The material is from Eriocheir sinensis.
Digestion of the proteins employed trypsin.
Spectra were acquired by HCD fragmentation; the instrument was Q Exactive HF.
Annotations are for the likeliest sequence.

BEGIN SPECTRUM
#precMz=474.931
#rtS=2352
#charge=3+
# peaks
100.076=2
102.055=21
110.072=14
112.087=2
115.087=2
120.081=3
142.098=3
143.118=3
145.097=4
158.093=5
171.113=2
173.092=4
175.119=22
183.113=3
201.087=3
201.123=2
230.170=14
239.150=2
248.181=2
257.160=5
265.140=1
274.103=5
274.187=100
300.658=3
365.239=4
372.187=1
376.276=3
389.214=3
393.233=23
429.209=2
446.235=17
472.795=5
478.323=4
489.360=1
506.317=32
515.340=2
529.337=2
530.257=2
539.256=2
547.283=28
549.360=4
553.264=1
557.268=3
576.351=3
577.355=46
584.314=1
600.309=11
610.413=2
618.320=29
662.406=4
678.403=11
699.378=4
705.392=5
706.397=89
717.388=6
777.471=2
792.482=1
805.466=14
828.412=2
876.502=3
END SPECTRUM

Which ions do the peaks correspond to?
102.055  Imm-E
112.087  Imm-R-NH3
143.118  int VA-CO
145.097  int AT-CO
158.093  y1-NH3
171.113  int VA
173.092  int AT
175.119  y1
201.087  int AE
230.170  intact tag
257.160  y2-NH3
265.140  y5-H2O^2
274.103  int TGD
274.187  y2
300.658  y6-H2O^2
365.239  a1
372.187  y3-NH3
389.214  y3
393.233  b1
429.209  y4-NH3
446.235  y4
478.323  a2
506.317  b2
530.257  y5-NH3
547.283  y5
549.360  a3
577.355  b3
600.309  y6-H2O
618.320  y6
678.403  a4
699.378  y7-H2O
706.397  b4
717.388  y7
777.471  a5
805.466  b5
828.412  y8-H2O
876.502  b6

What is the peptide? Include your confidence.
- (tmt)-YLAEVATGDVR | confident

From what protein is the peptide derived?
14-3-3 protein zeta (A0A977P2M0), residues 129 to 139 (other genes whose proteins hold it: 1).